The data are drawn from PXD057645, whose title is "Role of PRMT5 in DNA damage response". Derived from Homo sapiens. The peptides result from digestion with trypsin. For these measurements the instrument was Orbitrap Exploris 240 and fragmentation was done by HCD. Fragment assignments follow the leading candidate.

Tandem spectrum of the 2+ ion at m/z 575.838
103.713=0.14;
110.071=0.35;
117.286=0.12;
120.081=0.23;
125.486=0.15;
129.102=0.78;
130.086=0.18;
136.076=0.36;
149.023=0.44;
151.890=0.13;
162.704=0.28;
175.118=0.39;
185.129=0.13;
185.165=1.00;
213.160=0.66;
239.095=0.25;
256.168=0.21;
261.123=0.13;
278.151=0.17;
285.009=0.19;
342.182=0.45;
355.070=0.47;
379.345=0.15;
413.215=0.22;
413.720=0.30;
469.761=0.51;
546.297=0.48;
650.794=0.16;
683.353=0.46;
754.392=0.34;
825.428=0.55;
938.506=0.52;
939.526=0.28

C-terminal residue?
Arginine (R).

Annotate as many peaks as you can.
110.07 is immonium H | 175.12 is y1 | 185.13 is internal IA | 185.17 is a2 | 213.16 is b2 | 342.18 is y6(2+) | 413.22 is y8(2+) | 469.76 is y9(2+) | 546.30 is y5 | 683.35 is y6 | 754.39 is y7 | 825.43 is y8 | 938.51 is y9

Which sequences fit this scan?
1. VLIAAHGNSLR - almost certain

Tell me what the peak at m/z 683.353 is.
mz=683.353; ion=y6; description=the last 6 residues (HGNSLR), charge 1+

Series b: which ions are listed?
b2.

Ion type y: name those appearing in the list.
y1, y5, y6, y7, y8 and y9.

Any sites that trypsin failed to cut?
No.